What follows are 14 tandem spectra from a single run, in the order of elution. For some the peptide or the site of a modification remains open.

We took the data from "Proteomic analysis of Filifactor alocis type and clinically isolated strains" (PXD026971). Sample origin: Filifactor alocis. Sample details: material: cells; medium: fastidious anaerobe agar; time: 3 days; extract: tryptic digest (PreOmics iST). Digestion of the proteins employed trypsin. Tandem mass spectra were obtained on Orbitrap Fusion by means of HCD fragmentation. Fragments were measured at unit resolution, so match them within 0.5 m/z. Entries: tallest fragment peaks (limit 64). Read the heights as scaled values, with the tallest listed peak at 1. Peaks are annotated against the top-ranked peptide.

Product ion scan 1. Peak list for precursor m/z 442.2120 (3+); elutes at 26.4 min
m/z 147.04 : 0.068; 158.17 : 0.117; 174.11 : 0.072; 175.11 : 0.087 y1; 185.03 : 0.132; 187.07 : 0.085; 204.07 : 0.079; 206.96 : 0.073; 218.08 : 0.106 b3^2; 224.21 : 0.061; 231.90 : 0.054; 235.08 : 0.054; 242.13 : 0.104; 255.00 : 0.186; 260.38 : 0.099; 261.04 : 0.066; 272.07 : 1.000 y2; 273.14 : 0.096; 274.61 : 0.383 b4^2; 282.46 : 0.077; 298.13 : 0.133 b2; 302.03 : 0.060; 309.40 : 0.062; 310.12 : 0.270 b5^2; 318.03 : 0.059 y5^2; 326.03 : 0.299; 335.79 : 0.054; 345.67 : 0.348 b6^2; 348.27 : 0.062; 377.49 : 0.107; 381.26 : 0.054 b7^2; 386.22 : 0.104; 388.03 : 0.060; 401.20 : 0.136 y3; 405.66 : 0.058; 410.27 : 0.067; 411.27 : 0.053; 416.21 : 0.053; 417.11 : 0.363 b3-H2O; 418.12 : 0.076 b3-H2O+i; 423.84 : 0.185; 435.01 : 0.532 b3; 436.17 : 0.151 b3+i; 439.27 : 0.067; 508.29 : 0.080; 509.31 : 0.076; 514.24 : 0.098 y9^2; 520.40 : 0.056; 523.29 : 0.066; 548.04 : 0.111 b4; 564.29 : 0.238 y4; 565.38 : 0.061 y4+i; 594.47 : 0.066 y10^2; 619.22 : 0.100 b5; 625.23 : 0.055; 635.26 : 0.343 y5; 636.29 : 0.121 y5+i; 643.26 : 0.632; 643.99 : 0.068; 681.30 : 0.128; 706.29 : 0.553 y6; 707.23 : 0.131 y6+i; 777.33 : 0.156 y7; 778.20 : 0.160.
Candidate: HC(cam)HLAAAYEPR
Confidence: very strong
Error: -0.1 ppm
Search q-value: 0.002
Taxon: Filifactor alocis
Neutral mass: 1323.614 Da

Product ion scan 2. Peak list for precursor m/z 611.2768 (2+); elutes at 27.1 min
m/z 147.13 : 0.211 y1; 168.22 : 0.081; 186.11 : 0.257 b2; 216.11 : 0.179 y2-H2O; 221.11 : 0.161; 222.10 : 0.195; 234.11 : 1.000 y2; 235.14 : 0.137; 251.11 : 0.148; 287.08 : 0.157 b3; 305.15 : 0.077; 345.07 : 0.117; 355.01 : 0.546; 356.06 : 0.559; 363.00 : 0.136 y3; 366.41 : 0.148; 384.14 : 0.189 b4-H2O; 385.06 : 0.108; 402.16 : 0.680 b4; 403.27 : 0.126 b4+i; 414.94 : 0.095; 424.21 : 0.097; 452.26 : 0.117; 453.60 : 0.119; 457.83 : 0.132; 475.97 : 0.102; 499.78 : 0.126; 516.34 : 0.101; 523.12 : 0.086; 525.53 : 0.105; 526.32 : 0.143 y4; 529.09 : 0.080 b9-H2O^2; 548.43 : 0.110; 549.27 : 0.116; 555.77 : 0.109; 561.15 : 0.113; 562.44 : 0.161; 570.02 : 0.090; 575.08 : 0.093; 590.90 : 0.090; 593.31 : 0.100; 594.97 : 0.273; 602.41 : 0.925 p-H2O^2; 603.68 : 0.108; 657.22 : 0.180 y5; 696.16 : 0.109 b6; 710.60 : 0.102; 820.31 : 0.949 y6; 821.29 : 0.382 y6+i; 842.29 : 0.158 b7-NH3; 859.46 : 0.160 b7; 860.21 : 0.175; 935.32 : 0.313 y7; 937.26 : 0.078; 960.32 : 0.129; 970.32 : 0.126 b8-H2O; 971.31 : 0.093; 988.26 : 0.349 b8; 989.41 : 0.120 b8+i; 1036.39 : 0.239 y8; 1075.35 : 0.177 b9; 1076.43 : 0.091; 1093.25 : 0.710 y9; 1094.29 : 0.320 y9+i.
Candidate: KGTN(deam)YMYESK
Confidence: very strong
Error: +0.6 ppm
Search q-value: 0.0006
Taxon: Filifactor alocis
Neutral mass: 1220.539 Da

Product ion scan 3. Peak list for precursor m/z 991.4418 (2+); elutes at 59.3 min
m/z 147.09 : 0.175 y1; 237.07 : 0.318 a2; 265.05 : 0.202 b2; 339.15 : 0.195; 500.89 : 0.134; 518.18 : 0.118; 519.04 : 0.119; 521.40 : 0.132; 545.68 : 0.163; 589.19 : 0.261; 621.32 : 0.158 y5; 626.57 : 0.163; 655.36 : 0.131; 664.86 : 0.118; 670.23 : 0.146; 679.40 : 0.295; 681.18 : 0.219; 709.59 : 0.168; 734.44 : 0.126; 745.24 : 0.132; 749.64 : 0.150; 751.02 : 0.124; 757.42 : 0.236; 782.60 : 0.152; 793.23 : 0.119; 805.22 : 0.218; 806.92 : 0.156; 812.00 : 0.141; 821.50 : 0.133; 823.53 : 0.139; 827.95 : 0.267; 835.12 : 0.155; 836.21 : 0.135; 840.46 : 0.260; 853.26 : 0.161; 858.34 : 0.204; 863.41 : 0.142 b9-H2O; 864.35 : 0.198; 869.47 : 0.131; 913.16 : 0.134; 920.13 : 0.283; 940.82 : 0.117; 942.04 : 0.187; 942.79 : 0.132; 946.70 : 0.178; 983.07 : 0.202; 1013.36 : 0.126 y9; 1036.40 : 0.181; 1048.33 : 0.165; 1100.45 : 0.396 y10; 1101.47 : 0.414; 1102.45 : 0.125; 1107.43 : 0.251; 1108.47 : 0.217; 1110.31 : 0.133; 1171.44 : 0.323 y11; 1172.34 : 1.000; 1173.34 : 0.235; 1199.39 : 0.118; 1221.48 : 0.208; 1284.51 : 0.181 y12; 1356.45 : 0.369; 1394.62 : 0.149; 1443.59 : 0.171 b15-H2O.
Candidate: TYGC(cam)GSAIASSSM(ox)ATEMIK at M+1
Confidence: weak
Other contenders: TYGC(cam)GSAIASSSMATEM(ox)IK at M+1 (very weak)
Taxon: Filifactor alocis
Neutral mass: 1980.869 Da (M+1 peak)

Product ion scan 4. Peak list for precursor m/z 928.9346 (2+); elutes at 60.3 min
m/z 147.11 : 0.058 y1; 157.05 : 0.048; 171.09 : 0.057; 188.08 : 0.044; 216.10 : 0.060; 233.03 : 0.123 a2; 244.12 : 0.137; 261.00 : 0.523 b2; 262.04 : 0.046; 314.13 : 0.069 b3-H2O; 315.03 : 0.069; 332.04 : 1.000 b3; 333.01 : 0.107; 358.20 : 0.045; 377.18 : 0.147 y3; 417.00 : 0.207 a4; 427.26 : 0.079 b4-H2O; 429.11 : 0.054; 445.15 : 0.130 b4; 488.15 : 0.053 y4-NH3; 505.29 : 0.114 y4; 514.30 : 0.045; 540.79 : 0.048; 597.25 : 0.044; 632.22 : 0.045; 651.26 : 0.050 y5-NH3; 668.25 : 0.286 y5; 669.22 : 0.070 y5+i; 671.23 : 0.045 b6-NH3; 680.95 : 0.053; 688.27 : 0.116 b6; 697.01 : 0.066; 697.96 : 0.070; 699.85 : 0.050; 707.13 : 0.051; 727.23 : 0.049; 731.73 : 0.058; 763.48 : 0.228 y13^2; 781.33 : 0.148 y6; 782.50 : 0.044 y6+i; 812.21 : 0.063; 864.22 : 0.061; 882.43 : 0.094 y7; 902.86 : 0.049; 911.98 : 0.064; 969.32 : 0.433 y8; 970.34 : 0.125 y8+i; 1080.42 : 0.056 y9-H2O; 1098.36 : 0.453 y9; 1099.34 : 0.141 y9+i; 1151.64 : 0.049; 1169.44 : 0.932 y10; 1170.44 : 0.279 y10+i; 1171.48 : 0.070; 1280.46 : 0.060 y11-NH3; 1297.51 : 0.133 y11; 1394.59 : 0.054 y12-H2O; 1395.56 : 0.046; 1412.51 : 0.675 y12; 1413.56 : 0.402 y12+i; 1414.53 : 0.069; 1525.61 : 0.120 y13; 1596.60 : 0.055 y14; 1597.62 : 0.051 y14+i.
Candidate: MEALN(deam)QAESTIYQTEK
Confidence: strong
Error: +2.0 ppm
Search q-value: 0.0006
Taxon: Filifactor alocis
Neutral mass: 1855.855 Da

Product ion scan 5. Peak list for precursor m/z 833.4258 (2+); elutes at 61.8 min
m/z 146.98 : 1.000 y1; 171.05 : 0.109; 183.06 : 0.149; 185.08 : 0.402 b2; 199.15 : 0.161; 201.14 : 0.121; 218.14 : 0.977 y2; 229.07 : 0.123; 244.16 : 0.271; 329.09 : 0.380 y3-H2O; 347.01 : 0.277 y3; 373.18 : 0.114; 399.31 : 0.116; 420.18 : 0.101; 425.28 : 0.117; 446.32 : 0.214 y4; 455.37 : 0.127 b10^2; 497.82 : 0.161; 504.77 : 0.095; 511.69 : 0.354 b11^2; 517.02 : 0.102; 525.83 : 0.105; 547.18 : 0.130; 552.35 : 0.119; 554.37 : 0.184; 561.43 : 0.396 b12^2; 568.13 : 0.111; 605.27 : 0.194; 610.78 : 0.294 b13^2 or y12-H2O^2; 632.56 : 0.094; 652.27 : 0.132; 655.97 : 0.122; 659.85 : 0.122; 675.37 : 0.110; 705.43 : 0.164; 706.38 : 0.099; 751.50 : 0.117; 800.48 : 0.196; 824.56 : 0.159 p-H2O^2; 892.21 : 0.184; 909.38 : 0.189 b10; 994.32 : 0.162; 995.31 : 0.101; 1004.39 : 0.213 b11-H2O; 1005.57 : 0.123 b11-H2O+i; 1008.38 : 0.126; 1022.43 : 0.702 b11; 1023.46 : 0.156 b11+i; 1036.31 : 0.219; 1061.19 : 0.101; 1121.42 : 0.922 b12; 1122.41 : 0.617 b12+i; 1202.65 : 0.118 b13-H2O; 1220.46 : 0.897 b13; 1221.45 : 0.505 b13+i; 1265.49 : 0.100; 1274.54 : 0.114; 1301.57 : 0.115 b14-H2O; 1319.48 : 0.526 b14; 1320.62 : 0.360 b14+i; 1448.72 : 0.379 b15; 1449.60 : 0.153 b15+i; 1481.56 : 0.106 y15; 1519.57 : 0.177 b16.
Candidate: IAADGEGASHLVVVEAQ
Confidence: very strong
Error: +0.0 ppm
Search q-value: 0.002
Taxon: Filifactor alocis
Neutral mass: 1664.837 Da

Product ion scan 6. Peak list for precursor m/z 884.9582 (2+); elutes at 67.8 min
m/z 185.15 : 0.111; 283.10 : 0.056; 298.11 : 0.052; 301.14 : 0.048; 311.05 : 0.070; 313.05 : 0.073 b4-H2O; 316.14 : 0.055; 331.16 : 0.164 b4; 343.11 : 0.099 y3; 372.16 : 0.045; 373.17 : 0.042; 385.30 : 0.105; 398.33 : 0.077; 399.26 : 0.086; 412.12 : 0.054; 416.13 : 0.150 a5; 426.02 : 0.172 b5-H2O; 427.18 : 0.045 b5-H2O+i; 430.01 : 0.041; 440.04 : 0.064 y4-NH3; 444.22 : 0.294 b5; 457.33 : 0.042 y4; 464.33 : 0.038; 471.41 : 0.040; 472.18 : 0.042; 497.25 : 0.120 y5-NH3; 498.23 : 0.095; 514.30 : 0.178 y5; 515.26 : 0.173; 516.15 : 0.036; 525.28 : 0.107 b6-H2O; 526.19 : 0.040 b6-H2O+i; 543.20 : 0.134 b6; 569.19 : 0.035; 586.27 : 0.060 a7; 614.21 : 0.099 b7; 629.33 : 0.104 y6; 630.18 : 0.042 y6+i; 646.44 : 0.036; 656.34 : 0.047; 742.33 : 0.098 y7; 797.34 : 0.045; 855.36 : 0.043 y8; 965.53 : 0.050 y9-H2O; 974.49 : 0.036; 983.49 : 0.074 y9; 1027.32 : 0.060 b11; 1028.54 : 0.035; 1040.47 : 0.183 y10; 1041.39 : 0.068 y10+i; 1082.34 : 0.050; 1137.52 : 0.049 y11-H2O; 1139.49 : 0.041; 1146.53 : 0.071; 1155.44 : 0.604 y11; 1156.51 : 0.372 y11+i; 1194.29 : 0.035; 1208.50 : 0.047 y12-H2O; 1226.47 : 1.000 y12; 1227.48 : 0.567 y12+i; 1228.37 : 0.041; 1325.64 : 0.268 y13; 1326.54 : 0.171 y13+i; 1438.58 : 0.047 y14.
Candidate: AGSDLVAN(deam)GQIIDGNPVK
Confidence: very strong
Error: +0.9 ppm
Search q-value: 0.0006
Taxon: Filifactor alocis
Neutral mass: 1767.902 Da

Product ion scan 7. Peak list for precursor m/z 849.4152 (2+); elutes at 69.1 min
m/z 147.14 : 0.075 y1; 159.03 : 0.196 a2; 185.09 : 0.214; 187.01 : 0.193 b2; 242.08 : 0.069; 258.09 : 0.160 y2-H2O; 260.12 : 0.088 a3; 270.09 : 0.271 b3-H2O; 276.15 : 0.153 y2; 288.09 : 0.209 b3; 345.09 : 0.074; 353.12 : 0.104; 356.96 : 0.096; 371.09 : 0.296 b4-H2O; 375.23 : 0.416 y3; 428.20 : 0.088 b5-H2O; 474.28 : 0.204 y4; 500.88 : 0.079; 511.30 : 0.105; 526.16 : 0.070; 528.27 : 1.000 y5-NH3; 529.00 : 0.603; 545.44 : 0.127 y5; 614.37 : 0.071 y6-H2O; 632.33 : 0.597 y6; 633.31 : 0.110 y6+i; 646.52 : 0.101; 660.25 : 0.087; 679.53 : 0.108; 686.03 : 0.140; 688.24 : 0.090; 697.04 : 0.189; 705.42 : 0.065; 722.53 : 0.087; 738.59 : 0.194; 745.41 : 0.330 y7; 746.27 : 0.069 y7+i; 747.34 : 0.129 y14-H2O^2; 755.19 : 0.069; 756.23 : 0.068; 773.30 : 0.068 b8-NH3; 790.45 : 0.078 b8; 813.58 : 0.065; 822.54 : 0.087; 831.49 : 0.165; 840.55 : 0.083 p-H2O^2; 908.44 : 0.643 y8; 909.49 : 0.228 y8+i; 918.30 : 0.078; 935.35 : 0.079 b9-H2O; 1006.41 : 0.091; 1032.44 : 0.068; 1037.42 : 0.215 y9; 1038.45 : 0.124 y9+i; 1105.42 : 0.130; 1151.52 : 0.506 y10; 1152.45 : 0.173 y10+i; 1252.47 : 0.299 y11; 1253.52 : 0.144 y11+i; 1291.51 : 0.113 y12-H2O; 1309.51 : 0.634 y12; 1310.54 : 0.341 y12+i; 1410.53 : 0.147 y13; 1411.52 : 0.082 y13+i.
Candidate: N(deam)ATTGTNEYISAVVEK
Confidence: very strong
Error: +0.2 ppm
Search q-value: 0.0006
Taxon: Filifactor alocis
Neutral mass: 1696.816 Da

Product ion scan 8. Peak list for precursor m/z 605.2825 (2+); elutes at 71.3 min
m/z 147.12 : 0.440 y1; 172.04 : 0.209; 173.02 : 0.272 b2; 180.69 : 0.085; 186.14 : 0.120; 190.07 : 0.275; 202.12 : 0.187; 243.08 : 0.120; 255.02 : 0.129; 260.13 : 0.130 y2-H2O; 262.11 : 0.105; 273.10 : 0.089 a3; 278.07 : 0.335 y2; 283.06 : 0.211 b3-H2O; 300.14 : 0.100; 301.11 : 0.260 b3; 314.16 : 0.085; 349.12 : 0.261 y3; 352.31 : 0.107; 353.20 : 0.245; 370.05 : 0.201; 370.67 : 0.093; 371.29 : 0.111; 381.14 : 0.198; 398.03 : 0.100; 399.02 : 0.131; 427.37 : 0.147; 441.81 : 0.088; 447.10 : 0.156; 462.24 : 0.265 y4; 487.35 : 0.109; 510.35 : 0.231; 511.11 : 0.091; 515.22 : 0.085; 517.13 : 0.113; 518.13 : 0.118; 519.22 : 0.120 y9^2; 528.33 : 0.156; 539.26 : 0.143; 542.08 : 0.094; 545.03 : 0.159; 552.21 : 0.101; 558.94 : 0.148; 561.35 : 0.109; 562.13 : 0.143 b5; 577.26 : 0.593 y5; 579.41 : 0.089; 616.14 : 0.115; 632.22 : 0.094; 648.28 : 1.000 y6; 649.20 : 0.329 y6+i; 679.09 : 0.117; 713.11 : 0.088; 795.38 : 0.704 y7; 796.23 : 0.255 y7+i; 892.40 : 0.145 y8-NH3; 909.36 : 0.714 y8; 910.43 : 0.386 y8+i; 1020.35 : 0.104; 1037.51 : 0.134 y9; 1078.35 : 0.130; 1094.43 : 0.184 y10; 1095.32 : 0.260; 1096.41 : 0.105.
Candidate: N(deam)GQNFADLAMK
Confidence: strong
Error: +0.7 ppm
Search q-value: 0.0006
Taxon: Filifactor alocis
Neutral mass: 1208.550 Da

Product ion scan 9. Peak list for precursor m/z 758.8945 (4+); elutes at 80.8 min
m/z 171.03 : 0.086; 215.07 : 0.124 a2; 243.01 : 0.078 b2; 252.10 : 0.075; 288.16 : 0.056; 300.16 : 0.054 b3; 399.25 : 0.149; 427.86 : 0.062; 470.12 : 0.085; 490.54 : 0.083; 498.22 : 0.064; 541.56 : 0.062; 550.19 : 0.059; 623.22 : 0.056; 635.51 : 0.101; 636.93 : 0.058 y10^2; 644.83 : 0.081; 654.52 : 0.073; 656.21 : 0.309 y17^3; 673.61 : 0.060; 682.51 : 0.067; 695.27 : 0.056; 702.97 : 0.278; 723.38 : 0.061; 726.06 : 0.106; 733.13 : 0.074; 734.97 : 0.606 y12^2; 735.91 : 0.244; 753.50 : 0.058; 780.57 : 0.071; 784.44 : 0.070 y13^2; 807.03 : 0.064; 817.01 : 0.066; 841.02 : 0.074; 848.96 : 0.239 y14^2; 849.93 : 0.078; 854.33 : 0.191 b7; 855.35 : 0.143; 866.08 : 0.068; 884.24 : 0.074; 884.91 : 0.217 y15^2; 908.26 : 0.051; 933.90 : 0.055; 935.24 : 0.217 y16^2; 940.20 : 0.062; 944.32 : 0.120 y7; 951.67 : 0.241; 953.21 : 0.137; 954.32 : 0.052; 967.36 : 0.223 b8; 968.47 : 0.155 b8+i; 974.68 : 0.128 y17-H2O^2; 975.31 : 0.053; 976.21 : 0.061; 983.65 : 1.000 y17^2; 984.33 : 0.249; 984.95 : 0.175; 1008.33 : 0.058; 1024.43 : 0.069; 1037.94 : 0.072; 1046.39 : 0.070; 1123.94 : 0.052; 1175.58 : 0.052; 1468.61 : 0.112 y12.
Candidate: LEGLDYYLVPTAEVPVTNIHRDEIM(ox)K at M+1
Confidence: very strong
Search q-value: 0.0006
Taxon: Filifactor alocis
Neutral mass: 3031.549 Da (M+1 peak)

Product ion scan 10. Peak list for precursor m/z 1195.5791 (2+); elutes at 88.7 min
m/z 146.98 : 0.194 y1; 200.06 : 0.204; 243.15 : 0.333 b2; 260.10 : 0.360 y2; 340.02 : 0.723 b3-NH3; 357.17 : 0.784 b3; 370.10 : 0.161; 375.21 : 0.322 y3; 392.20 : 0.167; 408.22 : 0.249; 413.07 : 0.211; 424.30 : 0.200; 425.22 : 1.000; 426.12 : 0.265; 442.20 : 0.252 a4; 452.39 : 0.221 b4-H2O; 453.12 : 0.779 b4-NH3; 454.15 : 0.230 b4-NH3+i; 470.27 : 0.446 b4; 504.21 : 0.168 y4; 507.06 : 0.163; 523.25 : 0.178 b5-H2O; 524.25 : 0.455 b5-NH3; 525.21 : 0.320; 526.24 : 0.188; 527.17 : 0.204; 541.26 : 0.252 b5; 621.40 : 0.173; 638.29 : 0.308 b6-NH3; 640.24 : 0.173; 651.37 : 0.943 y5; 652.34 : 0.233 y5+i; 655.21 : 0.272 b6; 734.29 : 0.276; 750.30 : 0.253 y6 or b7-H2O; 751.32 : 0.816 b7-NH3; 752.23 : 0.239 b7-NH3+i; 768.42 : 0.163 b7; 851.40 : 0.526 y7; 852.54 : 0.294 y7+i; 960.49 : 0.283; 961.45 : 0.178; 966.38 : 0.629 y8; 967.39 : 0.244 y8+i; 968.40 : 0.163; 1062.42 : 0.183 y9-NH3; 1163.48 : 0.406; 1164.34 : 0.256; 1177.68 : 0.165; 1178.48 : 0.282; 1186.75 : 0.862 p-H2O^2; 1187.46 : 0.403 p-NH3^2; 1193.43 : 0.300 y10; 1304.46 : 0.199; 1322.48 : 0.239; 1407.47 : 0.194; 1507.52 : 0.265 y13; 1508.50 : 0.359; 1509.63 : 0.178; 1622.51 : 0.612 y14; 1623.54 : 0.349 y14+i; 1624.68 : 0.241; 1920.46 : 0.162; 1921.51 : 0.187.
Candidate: QNNIANIN(deam)GEQNIDTVFEDIK
Confidence: moderate
Other contenders: QNNIANINGEQ(deam)NIDTVFEDIK (very weak); QNNIANINGEQN(deam)IDTVFEDIK (very weak)
Taxon: Filifactor alocis
Neutral mass: 2389.144 Da

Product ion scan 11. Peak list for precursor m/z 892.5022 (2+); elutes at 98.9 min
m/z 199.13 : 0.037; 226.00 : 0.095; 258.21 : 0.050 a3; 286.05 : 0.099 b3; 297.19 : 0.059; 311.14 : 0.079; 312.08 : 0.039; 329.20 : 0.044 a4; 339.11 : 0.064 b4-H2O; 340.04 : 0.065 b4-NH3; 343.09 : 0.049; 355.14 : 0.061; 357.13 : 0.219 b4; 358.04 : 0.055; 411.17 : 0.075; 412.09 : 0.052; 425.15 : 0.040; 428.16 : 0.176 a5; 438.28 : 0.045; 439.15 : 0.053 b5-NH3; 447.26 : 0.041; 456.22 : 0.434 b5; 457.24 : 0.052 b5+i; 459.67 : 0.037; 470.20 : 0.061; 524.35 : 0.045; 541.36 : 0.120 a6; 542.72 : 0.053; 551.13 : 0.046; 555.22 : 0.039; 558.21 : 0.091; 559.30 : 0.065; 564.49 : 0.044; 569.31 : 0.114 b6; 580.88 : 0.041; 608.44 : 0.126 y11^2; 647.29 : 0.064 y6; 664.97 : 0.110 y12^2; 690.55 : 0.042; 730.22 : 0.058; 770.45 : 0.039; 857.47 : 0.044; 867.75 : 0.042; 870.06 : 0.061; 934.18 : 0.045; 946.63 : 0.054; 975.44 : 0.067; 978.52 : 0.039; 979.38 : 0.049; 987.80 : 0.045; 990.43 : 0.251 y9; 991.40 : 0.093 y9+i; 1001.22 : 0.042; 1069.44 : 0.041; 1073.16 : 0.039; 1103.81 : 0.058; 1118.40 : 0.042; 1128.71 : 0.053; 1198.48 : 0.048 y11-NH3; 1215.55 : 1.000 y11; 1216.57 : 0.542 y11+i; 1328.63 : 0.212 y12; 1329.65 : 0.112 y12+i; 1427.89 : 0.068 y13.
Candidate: N(deam)GIAVLPQPFVTVAQTK
Confidence: strong
Error: +1.0 ppm
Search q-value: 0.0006
Taxon: Filifactor alocis
Neutral mass: 1782.990 Da

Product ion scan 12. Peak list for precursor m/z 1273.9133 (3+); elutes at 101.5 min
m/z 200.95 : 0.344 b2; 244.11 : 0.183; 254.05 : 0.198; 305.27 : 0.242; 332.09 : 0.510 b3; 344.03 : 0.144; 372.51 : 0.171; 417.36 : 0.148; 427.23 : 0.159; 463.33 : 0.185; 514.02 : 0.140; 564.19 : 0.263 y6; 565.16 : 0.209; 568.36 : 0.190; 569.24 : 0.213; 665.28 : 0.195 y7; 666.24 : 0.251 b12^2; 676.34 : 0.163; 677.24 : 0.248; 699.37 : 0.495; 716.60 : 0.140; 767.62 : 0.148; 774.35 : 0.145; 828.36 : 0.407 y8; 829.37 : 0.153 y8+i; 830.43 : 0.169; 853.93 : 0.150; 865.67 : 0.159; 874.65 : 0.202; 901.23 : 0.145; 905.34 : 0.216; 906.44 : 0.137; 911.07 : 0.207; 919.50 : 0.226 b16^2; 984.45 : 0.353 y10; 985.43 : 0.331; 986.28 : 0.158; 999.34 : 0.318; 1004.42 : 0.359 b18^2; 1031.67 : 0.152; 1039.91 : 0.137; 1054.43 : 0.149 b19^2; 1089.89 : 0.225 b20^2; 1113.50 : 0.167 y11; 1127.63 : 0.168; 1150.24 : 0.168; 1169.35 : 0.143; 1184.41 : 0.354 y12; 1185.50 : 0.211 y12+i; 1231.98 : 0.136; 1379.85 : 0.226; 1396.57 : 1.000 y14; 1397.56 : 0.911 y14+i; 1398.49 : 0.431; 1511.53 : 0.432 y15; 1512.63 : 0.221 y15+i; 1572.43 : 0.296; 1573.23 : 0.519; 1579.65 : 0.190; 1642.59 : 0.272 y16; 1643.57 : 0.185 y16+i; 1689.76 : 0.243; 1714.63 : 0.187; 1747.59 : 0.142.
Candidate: EAMLC(cam)APATDN(deam)RMDLFLGVAMDPDAEGVYTTGTSAK
Confidence: weak
Neutral mass: 3818.718 Da

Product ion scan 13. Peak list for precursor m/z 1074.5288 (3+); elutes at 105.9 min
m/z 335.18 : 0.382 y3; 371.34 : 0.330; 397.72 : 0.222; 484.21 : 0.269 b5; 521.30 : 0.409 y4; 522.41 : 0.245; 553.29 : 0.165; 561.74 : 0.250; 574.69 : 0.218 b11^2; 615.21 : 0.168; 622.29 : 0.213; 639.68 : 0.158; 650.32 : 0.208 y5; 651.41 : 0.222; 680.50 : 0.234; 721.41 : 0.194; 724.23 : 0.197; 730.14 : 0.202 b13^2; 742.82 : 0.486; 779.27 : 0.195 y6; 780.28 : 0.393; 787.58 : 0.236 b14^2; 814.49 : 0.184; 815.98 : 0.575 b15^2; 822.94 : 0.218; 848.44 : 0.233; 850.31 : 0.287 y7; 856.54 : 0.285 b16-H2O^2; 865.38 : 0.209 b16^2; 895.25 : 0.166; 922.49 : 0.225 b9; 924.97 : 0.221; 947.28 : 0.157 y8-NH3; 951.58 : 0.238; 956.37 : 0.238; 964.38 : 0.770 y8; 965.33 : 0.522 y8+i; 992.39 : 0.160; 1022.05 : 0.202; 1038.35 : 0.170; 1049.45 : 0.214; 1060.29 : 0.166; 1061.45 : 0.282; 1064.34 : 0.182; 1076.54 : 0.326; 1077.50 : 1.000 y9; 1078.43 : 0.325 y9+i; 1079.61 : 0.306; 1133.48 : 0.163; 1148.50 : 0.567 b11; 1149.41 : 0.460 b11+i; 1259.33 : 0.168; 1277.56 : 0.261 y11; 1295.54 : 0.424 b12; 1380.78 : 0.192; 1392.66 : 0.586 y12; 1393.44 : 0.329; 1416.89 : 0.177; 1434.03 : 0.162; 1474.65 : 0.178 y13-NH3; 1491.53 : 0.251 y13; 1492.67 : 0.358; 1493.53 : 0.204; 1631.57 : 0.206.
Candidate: GTVLLVSHDPEFYDGVVDSILNAEEWSTK at M+1
Confidence: very strong
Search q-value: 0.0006
Taxon: Filifactor alocis
Neutral mass: 3220.565 Da (M+1 peak)

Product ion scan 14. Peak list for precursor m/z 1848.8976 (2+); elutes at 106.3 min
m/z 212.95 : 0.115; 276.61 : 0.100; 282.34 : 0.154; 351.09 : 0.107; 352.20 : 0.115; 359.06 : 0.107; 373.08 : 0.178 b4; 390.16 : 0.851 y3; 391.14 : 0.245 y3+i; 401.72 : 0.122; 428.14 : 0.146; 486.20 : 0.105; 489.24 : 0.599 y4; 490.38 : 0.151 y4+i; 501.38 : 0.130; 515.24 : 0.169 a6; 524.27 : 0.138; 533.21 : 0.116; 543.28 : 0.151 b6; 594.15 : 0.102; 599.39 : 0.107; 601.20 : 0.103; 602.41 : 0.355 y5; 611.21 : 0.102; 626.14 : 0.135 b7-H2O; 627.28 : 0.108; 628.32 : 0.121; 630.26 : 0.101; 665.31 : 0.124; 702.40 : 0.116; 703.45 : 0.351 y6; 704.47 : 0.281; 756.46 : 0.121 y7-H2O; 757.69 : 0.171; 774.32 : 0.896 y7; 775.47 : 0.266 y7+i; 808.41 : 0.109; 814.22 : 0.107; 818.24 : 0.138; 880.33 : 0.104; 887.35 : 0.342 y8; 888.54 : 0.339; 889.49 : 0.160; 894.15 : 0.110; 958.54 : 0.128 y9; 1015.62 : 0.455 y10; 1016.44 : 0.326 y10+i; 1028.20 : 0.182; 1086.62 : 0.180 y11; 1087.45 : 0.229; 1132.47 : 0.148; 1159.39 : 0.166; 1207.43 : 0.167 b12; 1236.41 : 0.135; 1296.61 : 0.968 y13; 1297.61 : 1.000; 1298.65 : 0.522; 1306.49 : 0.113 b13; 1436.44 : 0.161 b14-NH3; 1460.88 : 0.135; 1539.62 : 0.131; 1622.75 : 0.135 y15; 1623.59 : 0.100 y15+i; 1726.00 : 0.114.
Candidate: AATEGLTNDGNYVFASGGTSGTYYPLAGAIATLVNEK at M+3
Confidence: weak
Other contenders: AATEGLTN(deam)DGNYVFASGGTSGTYYPLAGAIATLVNEK at M+2 (very weak); AATEGLTNDGN(deam)YVFASGGTSGTYYPLAGAIATLVNEK at M+2 (very weak)
Taxon: Filifactor alocis
Neutral mass: 3695.781 Da (M+3 peak)